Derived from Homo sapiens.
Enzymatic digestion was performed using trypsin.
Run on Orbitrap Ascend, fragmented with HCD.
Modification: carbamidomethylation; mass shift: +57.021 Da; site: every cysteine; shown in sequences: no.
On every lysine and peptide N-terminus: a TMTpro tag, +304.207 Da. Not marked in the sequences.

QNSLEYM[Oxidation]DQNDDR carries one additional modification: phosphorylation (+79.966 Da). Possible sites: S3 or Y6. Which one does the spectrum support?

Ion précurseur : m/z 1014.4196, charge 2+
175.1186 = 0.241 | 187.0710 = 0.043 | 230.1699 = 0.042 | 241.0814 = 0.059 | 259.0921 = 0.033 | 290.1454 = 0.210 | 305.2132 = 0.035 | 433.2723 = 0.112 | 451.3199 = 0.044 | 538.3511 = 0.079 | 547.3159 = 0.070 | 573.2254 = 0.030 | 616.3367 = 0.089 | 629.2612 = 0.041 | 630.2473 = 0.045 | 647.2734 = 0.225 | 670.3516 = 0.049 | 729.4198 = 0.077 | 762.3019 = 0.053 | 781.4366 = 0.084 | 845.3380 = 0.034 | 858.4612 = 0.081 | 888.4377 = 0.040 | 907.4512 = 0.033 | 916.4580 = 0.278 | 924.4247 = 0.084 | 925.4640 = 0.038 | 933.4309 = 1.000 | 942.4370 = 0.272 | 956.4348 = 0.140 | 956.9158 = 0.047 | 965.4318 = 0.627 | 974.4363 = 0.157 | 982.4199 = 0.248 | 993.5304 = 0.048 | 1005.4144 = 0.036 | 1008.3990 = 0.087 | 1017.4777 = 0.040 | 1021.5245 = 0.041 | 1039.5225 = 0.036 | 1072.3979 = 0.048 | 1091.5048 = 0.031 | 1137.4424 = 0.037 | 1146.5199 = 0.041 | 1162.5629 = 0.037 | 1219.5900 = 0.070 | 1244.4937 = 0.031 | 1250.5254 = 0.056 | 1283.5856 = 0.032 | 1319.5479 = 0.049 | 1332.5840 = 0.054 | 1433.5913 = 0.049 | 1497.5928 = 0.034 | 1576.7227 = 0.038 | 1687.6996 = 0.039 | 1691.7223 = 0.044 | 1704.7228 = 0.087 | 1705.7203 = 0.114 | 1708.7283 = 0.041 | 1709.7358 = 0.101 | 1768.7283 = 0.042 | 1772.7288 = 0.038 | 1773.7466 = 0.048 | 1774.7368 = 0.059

The site turns out to be S3: QNS[Phospho]LEYM[Oxidation]DQNDDR. With the modification on S3 there is a fit to b_5 at 956.4348 and y_8 at 1072.3979; with it on Y6 there is not.

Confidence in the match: 0.99
Assignments:
prec-H3PO4++	965.43
prec-CH4SO++	982.42
y_1	175.12
y_5	647.27
y_2	290.15
b_5	956.43
b_1	433.27
b_3-H3PO4	616.34
y_8-CH4SO	1008.40
b_5-H3PO4	858.46
b_4-H3PO4	729.42
b_2	547.32
y_10-CH4SO	1250.53
y_6	762.30
y_8	1072.40
y_5-NH3	630.25
y_5-H2O	629.26
b_6-H3PO4	1021.52
y_9-CH4SO	1137.44
prec-H2O++	1005.41
tag ion	305.21
y_12-H3PO4	1497.59
y_7-CH4SO	845.34
b_8-H3PO4	1283.59